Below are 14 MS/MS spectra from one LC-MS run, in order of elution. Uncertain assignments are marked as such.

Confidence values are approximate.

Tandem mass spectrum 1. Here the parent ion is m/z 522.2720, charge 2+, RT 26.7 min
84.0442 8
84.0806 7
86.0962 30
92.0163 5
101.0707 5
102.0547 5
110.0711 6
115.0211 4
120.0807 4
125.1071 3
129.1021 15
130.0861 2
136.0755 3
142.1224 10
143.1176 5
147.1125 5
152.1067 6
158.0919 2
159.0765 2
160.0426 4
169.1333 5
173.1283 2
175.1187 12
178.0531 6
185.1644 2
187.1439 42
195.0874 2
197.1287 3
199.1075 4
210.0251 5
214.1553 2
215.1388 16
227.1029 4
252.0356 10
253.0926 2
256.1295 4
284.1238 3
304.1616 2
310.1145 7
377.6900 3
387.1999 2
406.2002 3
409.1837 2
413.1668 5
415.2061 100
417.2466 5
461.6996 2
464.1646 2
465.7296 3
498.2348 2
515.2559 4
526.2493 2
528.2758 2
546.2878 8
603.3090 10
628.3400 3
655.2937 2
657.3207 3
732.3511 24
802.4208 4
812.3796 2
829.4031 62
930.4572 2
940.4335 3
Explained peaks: {"y_6 2+": 415.21, "y_6": 829.40, "a_2": 187.14, "imm. L/I": 86.10, "y_5": 732.35, "b_2": 215.14, "y_1": 175.12, "y_4": 546.29, "imm. E-H2O": 84.04, "y_3": 417.25, "imm. E": 102.05, "internal PE(+57.02)E": 413.17, "internal PE(+57.02)-CO": 256.13, "internal TP": 199.11, "internal PE(+57.02)": 284.12, "y_7 2+": 465.73, "y_6-H2O 2+": 406.20, "b_2-H2O": 197.13, "y_2": 304.16, "internal PE(+57.02)EI": 526.25, "internal PE(+57.02)EIE": 655.29, "y_6-NH3": 812.38, "y_4-H2O": 528.28, "y_7": 930.46, "y_1-NH3": 158.09}
Match: LTPE(+57.02)EIER 0.65 or LTPEE(+57.02)IER 0.05 or something unlisted 0.30
The fragments leave the site open.

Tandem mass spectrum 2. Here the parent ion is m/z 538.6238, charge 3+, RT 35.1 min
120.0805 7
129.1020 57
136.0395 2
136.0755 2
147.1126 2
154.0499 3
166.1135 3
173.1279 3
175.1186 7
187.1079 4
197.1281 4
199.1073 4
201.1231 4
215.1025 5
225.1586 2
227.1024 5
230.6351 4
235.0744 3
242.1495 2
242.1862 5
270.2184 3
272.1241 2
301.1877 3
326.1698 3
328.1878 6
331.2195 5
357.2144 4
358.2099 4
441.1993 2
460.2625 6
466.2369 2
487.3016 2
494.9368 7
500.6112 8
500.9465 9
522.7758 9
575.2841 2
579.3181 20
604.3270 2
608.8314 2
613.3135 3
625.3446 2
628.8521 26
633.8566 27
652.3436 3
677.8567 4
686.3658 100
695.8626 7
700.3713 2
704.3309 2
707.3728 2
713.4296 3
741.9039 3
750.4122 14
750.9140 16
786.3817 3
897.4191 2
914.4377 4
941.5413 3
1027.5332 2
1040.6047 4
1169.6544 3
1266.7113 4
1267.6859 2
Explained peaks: {"y_1-H2O": 129.10, "y_11 2+": 633.86, "y_9": 1040.60, "y_11": 1266.71, "b_2": 201.12, "y_6 2+": 357.21, "y_3": 301.19, "y_10": 1169.65, "y_8": 941.54, "a_2": 173.13, "y_6": 713.43, "y_1": 147.11, "y_11-NH3 2+": 625.34, "y_12 2+": 707.37}
Match: ISM(+15.99)PEVDLNLK(+57.02)GPK 0.25 or something unlisted 0.75

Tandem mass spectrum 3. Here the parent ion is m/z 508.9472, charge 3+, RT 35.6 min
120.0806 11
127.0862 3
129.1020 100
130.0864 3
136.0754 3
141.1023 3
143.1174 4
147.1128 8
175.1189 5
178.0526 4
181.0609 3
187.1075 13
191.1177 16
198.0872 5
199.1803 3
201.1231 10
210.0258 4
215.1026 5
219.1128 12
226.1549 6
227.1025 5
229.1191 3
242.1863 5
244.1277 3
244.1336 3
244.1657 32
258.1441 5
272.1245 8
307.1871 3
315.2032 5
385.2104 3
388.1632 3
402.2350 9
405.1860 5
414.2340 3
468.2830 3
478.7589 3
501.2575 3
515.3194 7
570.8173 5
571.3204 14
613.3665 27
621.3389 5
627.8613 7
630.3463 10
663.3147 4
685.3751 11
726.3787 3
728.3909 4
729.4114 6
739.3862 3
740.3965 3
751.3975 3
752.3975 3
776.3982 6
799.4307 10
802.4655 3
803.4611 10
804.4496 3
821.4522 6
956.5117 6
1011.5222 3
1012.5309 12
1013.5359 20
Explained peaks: {"a_1": 129.10, "y_2": 244.17, "internal VD-CO": 187.11, "y_10": 1012.53, "y_6": 630.35, "internal IS": 201.12, "y_4": 402.24, "b_2": 272.12, "y_1": 147.11, "y_5": 515.32, "y_7": 729.41, "y_2-H2O": 226.15, "internal PE": 227.10, "internal VD": 215.10, "internal LK": 242.19, "y_11 2+": 570.82, "y_3": 315.20, "y_1-NH3": 130.09, "internal DLKG": 414.23, "a_2": 244.13, "internal DL": 229.12, "b_3": 385.21}
Match: (+57.02)-VDLKGPEVDISAPK 0.60 or VD(+57.02)LKGPEVDISAPK 0.10 or something unlisted 0.30
The fragments leave the site open.

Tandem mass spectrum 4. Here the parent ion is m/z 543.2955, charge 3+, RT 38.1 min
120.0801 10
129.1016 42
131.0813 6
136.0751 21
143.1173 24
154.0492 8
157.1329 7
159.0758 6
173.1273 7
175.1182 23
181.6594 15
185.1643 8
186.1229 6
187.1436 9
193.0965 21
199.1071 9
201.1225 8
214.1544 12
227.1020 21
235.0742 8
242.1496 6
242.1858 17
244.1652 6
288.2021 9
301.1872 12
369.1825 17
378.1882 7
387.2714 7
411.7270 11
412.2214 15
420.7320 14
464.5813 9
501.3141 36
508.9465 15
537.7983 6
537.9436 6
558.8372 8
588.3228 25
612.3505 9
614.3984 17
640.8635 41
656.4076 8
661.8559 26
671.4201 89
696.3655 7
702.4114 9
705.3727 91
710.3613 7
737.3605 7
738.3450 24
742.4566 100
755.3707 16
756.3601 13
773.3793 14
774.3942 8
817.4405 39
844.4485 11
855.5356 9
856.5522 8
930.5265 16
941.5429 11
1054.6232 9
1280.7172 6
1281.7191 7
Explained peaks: {"y_12-H2O 2+": 705.37, "y_1-H2O": 129.10, "y_11 2+": 640.86, "y_3": 301.19, "y_8": 941.54, "y_9": 1054.62, "y_6": 656.41, "b_2": 201.12, "y_11 iso1": 1281.72, "a_2": 173.13, "y_2": 244.17, "y_11": 1280.72}
Match: ISM(+15.99)PEID(+57.02)LNLKGPK 0.70 or something unlisted 0.30

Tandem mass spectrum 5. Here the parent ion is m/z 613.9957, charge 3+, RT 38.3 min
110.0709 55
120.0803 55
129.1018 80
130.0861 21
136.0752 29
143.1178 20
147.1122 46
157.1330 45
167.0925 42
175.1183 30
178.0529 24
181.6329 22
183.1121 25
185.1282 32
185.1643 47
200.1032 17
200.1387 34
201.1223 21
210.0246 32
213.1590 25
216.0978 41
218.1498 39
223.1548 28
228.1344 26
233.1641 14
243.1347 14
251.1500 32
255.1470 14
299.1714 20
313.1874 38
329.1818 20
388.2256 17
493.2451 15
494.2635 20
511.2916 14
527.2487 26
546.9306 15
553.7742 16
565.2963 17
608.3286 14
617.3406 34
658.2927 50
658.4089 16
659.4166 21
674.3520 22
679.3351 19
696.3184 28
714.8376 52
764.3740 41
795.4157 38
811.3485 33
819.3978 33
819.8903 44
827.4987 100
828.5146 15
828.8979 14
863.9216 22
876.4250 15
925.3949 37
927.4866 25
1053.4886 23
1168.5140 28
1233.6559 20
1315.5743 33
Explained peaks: {"y_7": 827.50, "imm. H": 110.07, "y_13 2+": 795.42, "b_7": 819.40, "b_2": 251.15, "y_1": 175.12, "a_2": 223.15, "y_11 2+": 674.35, "y_10": 1233.66, "y_8 2+": 511.29}
Match: HLEINPDH(+57.02)PIVETLR 0.40 or something unlisted 0.60

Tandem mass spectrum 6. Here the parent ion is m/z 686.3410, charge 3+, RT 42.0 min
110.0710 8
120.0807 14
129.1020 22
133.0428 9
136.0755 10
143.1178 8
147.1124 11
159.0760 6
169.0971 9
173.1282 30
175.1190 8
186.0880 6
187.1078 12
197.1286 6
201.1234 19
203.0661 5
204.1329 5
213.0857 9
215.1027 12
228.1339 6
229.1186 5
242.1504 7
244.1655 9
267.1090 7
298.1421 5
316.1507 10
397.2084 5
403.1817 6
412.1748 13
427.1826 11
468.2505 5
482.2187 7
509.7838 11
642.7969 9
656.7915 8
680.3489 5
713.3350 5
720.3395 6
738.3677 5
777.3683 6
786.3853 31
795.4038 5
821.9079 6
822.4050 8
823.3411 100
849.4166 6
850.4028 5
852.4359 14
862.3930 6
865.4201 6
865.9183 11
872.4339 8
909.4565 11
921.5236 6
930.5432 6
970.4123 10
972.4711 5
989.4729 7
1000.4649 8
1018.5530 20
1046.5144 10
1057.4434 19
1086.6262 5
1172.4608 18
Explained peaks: {"y_13 2+": 786.39, "y_1-H2O": 129.10, "y_6": 852.44, "b_2": 215.10, "a_2": 187.11, "y_15 2+ iso1": 865.92, "y_1": 147.11, "internal PDVD": 427.18, "y_7": 909.46, "internal DIS": 316.15, "y_8": 1046.51, "y_14 2+ iso1": 822.41, "imm. H": 110.07, "y_14 2+": 821.91, "y_13-H2O 2+": 777.37, "y_15 2+": 865.42, "internal DIS-H2O": 298.14, "b_5-H2O": 468.25, "b_4-H2O": 397.21, "y_11 2+": 680.35}
Match: VDISAPDVDVHGPDWH(+57.02)LK 0.35 or VDISAPDVDVHGPD(+57.02)WHLK 0.20 or VDISAPDVDVH(+57.02)GPDWHLK 0.15 or something unlisted 0.30
The fragments leave the site open.

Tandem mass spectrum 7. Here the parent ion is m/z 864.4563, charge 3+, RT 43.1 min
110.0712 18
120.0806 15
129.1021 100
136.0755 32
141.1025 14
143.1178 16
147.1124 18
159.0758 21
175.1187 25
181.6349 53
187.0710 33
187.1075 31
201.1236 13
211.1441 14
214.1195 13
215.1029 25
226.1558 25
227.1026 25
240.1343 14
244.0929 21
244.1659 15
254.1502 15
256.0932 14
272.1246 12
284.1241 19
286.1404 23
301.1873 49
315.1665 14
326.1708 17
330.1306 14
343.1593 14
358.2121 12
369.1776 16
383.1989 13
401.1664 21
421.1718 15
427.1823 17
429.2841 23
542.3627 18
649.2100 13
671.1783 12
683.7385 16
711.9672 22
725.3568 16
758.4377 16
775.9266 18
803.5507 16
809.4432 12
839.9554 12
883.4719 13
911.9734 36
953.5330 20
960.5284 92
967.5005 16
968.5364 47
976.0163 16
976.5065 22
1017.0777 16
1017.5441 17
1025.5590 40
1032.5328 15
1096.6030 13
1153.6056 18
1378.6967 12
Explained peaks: {"y_1-H2O": 129.10, "y_18 2+": 960.53, "y_3": 301.19, "y_9": 1025.56, "b_2": 187.07, "y_2-H2O": 226.16, "b_3": 286.14, "y_4": 429.28, "internal EGG": 244.09, "a_2": 159.08, "b_4": 401.17, "y_1": 147.11, "y_5": 542.36, "y_22 2+": 1153.61, "internal PEV": 326.17, "b_15-H2O 2+": 725.36, "y_19 2+": 1017.08, "internal VPD(+57.02)": 369.18, "y_2": 244.17, "internal VEGG": 343.16, "internal DVD": 330.13, "internal GGV": 214.12}
Match: ADVDASLPEVEGGVKVPD(+57.02)VDIKGPK 0.10 or ADVDASLPEVEGGVKVPDVD(+57.02)IKGPK 0.10 or ADVDASLPE(+57.02)VEGGVKVPDVDIKGPK 0.05 or ADVDASLPEVE(+57.02)GGVKVPDVDIKGPK 0.05 or something unlisted 0.70
The fragments leave the site open.

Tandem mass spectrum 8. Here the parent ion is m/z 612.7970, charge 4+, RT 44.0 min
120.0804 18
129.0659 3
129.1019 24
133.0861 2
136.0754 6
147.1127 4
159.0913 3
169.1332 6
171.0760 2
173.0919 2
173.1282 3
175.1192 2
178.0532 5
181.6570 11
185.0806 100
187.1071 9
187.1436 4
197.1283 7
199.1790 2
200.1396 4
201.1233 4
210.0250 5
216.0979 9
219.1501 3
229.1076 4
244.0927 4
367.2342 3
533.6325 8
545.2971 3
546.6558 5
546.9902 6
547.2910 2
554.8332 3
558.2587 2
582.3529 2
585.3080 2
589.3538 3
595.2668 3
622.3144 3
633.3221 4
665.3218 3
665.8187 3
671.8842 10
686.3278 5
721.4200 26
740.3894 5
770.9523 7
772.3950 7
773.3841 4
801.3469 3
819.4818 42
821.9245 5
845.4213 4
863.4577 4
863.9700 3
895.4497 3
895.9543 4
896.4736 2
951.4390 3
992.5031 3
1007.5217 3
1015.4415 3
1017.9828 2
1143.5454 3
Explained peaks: {"y_1-H2O": 129.10, "imm. F": 120.08, "b_2": 216.10, "y_13 2+": 772.40, "imm. Y": 136.08, "y_13-CH4SO 2+": 740.39, "y_14 2+": 821.92, "y_6": 686.33, "y_11-CH4SO 2+": 633.32, "y_15 2+ iso1": 895.95, "y_15-CH4SO 2+": 863.46, "y_1": 147.11, "y_11 2+ iso1": 665.82, "y_7": 801.35, "y_9": 1015.44, "y_10": 1143.55, "y_11 2+": 665.32, "y_15 2+": 895.45, "y_9-CH4SO": 951.44, "y_4": 558.26}
Match: TNAENEFVTIK(+58.01)KDVDGAYM(+15.99)TK 0.65 or TNAENEFVTIKK(+58.01)DVDGAYM(+15.99)TK 0.10 or something unlisted 0.25
The fragments leave the site open.

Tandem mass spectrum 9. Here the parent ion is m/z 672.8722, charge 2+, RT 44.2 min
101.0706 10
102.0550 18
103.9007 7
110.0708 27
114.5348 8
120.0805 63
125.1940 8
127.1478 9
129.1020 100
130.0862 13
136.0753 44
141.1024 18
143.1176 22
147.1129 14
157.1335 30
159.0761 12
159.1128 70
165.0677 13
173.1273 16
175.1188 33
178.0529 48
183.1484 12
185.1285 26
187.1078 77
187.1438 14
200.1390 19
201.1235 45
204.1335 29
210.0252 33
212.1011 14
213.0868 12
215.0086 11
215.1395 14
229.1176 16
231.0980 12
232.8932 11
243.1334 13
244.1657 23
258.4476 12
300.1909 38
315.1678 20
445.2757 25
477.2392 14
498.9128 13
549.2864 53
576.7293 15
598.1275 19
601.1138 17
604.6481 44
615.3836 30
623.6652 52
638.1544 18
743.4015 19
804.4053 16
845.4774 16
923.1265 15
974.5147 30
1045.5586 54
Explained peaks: nothing assigned
Match: no peptide assigned

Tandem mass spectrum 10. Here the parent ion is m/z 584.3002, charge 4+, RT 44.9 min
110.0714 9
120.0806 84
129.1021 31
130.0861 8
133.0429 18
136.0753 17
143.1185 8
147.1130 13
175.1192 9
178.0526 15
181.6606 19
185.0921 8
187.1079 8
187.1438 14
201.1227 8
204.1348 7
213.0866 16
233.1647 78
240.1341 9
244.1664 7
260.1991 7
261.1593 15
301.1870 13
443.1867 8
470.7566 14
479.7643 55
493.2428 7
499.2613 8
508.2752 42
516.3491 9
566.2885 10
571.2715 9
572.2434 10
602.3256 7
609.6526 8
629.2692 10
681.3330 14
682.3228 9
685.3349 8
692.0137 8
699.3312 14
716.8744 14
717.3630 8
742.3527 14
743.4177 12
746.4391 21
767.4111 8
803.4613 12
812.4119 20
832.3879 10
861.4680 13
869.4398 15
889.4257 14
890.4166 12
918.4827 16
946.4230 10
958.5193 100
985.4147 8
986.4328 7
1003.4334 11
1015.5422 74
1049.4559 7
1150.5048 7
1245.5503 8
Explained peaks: {"y_8": 958.52, "imm. F": 120.08, "a_2": 233.16, "y_8 2+": 479.76, "y_1-H2O": 129.10, "y_6": 746.44, "imm. C(cam)": 133.04, "internal PD": 213.09, "b_2": 261.16, "internal PDTEKQ": 699.33, "b_7": 889.43, "y_8-H2O 2+": 470.76, "y_7": 861.47, "y_1": 147.11, "internal PDTEK": 571.27, "y_4": 516.35, "imm. H": 110.07, "y_1-NH3": 130.09, "internal PD-CO": 185.09, "y_17 3+": 692.01, "b_6": 717.36, "y_2": 260.20}
Match: LFTFHAD(+57.02)IC(+57.02)TLPDTEKQIK 0.35 or LFTFH(+57.02)ADIC(+57.02)TLPDTEKQIK 0.30 or something unlisted 0.35
The fragments leave the site open.

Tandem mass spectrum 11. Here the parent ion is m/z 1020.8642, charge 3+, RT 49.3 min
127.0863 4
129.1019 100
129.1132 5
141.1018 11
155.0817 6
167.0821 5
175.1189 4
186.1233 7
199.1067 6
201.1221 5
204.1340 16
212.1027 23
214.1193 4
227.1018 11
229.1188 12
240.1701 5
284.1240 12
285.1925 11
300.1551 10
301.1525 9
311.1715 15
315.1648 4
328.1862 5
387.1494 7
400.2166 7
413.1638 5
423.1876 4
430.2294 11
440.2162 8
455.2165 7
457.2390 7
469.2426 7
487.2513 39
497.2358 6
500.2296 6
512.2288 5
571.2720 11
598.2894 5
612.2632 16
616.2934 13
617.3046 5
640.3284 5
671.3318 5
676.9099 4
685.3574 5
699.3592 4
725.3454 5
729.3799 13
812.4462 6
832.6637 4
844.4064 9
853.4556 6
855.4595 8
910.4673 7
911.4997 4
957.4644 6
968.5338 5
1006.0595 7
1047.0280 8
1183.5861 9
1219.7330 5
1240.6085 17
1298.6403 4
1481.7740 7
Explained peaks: {"a_1": 129.10, "y_5": 487.25, "internal PN": 212.10, "y_12": 1240.61, "y_2": 204.13, "internal PNVEGD": 612.26, "internal PNV": 311.17, "y_6": 616.29, "y_7": 729.38, "internal DL": 229.12, "internal GPE": 284.12, "internal PE": 227.10, "y_4": 430.23, "b_2": 285.19, "internal DLA": 300.16, "y_11": 1183.59, "internal KGD": 301.15, "y_8": 844.41, "y_20 2+": 1047.03, "b_4-NH3": 440.22, "b_8": 855.46, "y_5-H2O": 469.24, "internal GDVD": 387.15, "internal PEID": 455.22, "y_2-H2O": 186.12, "y_14": 1481.77, "internal KGDV": 400.22, "b_4": 457.24, "internal PE-CO": 199.11, "internal GP": 155.08, "internal PNVEG": 497.24, "internal DL-CO": 201.12, "y_6-H2O": 598.29, "b_9": 968.53, "b_6": 671.33, "internal EGPE": 413.16, "internal VDL": 328.19, "internal GP-CO": 127.09, "y_3-H2O": 315.16, "internal NV": 214.12}
Match: (+57.02)-VKGDVDLALPNVEGDLKGPEIDIEGPEGK 0.45 or VK(+57.02)GDVDLALPNVEGDLKGPEIDIEGPEGK 0.15 or VKGD(+57.02)VDLALPNVEGDLKGPEIDIEGPEGK 0.10 or something unlisted 0.30
The fragments leave the site open.

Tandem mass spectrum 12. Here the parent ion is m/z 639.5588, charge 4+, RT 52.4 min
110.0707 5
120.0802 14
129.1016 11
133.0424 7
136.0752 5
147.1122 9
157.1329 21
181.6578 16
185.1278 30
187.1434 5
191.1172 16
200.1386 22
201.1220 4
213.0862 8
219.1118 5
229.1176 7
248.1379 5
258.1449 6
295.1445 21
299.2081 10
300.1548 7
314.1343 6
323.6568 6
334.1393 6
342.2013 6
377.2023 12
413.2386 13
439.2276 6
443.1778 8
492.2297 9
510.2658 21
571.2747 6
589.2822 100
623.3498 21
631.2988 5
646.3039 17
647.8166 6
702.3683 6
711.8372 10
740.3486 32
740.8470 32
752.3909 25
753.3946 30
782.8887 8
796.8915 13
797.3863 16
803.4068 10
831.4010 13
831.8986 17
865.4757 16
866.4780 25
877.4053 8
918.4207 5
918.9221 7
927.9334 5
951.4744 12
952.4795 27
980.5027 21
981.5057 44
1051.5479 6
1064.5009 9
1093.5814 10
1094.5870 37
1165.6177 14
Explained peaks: {"y_5": 589.28, "b_12 2+ iso1": 740.85, "b_12 2+": 740.35, "b_8": 952.48, "y_5 2+": 295.14, "a_2": 191.12, "b_13 2+ iso1": 797.39, "imm. F": 120.08, "b_13 2+": 796.89, "y_3": 377.20, "y_1-H2O": 129.10, "y_7": 803.41, "y_4": 492.23, "y_1": 147.11, "internal PDTE": 443.18, "internal ADI": 300.15, "b_15-NH3 2+": 918.92, "imm. C(cam)": 133.04, "y_6": 702.37, "b_3": 334.14, "internal PDT": 314.13, "y_2-H2O": 258.14, "y_5-H2O": 571.27, "imm. H": 110.07, "b_2": 219.11, "b_15-H2O 2+": 918.42}
Match: AFDEKLFTFH(+57.02)ADIC(+57.02)TLPDTEK 0.40 or AFDEKLFTFHAD(+57.02)IC(+57.02)TLPDTEK 0.25 or AFDE(+57.02)KLFTFHADIC(+57.02)TLPDTEK 0.05 or something unlisted 0.30
The fragments leave the site open.

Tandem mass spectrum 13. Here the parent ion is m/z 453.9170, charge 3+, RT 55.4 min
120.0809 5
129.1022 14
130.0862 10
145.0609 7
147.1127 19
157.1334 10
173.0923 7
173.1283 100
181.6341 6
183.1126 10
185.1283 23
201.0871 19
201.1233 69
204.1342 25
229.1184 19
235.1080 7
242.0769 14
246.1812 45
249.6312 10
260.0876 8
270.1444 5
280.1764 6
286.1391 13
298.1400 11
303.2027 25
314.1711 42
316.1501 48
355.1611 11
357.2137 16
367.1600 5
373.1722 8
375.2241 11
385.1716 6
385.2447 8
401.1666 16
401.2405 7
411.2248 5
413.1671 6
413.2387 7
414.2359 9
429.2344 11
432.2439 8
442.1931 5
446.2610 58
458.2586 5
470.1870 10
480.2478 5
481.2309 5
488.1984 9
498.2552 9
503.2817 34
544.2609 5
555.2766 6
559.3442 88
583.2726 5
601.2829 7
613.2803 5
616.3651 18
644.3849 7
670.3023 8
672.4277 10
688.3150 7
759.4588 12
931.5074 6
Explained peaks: {"a_2": 173.13, "y_5": 559.34, "b_2": 201.12, "y_4": 446.26, "b_3": 316.15, "y_2": 246.18, "internal IAE": 314.17, "internal IA": 185.13, "internal AE": 201.09, "y_1": 147.11, "internal LD": 229.12, "y_3-H2O": 357.21, "internal DLD(+57.02)": 401.17, "internal D(+57.02)S-H2O": 242.08, "y_1-H2O": 129.10, "internal LD(+57.02)": 286.14, "y_7": 759.46, "b_3-H2O": 298.14, "y_3": 375.22, "b_4": 429.23, "internal LD(+57.02)S-H2O": 355.16, "b_2-H2O": 183.11, "internal IA-CO": 157.13, "y_1-NH3": 130.09, "y_6": 672.43, "internal DLD(+57.02)S": 488.20, "internal LD(+57.02)S": 373.17, "b_6-H2O": 670.30, "internal D(+57.02)S": 260.09, "internal SIIA": 385.24, "internal IAEV": 413.24, "b_5": 601.28, "internal AE-CO": 173.09, "a_4": 401.24, "b_6": 688.32, "y_5 2+": 280.18, "y_8": 931.51, "b_4-H2O": 411.22, "b_5-H2O": 583.27}
Match: SLDLD(+57.02)SIIAEVK 0.75 or something unlisted 0.25

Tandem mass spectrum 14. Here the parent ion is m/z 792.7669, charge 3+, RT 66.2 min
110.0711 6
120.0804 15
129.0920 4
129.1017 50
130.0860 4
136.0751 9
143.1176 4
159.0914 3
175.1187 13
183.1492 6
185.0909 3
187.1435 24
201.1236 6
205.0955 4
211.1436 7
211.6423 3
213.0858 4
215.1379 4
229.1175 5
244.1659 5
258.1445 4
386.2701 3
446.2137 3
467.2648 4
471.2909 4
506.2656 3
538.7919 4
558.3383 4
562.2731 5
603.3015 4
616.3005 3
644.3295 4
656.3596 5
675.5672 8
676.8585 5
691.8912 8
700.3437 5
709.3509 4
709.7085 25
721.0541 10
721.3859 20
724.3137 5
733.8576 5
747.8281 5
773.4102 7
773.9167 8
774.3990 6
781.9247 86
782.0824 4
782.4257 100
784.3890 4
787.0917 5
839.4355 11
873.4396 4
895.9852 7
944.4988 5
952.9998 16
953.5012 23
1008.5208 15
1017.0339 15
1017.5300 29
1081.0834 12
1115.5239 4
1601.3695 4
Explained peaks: {"y_12 2+ iso1": 782.43, "y_12 2+": 781.92, "y_16 2+ iso1": 1017.53, "a_2": 187.14, "y_15 2+ iso1": 953.50, "y_17 3+ iso1": 721.39, "y_15 2+": 953.00, "y_16 2+": 1017.03, "imm. F": 120.08, "y_16-NH3 2+": 1008.52, "y_1": 175.12, "y_17 2+": 1081.08, "y_13 2+": 839.44, "y_17 3+": 721.05, "imm. Y": 136.08, "y_12-NH3 2+ iso1": 773.92, "y_12-NH3 2+": 773.41, "y_14 2+": 895.99, "y_10 2+": 676.86, "y_15-NH3 2+": 944.50, "b_2": 215.14, "b_4": 471.29, "y_4": 558.34, "y_8 2+": 538.79}
Match: TIKQNLDPLFEQYINNLRR at M+1 0.99
Protein match: Keratin, type II cytoskeletal 5 (Krt5, Q922U2); Location: 204-222; Organism: Mus musculus

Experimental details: The biological material was derived from Mus musculus. Recorded for this sample: material: keratinocytes; genotype: Cre-inducible TurboID-MAP3K1 transgenic. Protease: trypsin. Instrument: Orbitrap Eclipse, HCD.